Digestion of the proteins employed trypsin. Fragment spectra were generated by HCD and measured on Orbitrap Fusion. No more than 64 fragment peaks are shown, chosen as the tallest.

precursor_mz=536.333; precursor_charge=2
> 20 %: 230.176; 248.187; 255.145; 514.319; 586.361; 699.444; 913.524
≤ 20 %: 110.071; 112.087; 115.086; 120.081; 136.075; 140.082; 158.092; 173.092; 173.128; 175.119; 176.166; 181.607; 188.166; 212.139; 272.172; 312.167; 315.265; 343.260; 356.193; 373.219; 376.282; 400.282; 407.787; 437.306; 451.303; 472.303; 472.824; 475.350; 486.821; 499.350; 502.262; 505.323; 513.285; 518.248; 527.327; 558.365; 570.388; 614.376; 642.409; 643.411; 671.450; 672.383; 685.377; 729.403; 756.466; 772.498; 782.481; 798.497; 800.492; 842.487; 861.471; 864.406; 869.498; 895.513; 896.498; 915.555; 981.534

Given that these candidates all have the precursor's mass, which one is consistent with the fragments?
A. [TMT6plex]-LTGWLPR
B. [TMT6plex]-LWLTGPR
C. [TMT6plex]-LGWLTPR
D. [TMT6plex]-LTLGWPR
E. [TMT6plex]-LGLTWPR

(C)

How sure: 99%
Assignments:
ion	m/z
immonium R-NH3	112.087
y1-NH3	158.092
y1	175.119
y2-NH3	255.145
y2	272.172
a1	315.265
b1	343.260
y3-NH3	356.193
y3	373.219
b2	400.282
precursor-H2O++	527.327
a3	558.365
b3	586.361
a4	671.450
y5	672.383
b4	699.444
y6	729.403
a5	772.498
b5-H2O	782.481
b5	800.492